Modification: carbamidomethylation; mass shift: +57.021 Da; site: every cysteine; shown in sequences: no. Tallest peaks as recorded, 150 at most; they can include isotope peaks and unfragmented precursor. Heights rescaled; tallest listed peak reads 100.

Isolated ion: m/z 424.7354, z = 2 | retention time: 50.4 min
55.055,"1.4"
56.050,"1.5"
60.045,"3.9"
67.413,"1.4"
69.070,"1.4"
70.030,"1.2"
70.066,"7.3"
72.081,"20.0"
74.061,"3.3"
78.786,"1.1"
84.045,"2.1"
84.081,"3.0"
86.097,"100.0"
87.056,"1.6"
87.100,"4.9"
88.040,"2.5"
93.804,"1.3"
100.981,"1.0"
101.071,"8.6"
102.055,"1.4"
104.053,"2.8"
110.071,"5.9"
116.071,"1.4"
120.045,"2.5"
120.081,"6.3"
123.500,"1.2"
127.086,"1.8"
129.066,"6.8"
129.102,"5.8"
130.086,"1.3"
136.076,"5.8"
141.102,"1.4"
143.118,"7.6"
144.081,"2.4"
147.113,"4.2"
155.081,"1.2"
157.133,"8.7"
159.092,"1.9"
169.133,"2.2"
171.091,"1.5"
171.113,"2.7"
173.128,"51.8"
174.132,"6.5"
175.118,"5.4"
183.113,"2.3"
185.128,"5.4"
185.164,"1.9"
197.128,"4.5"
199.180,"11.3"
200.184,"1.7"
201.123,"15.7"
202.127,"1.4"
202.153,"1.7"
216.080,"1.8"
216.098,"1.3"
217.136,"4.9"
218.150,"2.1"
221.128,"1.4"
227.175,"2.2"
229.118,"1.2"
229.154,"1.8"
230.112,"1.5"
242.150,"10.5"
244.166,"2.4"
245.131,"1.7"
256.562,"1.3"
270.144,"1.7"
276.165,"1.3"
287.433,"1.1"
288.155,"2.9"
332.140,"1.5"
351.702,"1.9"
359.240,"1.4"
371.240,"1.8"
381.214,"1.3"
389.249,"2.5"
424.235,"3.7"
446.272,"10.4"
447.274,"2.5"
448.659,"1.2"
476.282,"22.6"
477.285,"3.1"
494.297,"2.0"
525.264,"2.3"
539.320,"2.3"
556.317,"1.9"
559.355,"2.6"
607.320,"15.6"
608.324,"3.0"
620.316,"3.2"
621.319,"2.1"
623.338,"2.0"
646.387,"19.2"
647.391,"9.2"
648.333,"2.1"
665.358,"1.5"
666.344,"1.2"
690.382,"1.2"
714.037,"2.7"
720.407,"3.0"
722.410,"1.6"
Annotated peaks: {"175.118": "y1 +R", "276.165": "y2 +T", "389.249": "y3 +I", "476.282": "y4 +S", "607.320": "y5 +M", "720.407": "y6 +L", "129.066": "b2 +GA", "242.150": "b3 +L", "371.240": "y3-H2O", "351.702": "y6-H2O^2", "101.071": "a2", "60.045": "immonium S", "74.061": "immonium T", "86.097": "immonium L/I", "104.053": "immonium M", "87.100": "immonium L/I M+1", "477.285": "y4 M+1", "608.324": "y5 M+1"}
Assignment: GALMSITR [0.99]
Mods: none
Formula: C35H65N11O11S
Calculated mass: 847.4586 Da
Precursor mass error: -2.7 ppm
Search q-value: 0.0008
From protein: DNA-directed RNA polymerase subunit (CNAG_02166, J9VSQ4)
Order not shown by the fragments: G1-A2

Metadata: Organism of origin: Cryptococcus neoformans VNI. The sample: strain: clinical isolate 2807 (VNI); material: cytoplasmic protein extract of yeast cells; medium: minimal medium. The proteins had been digested by trypsin. Instrument for these spectra: Q Exactive HF.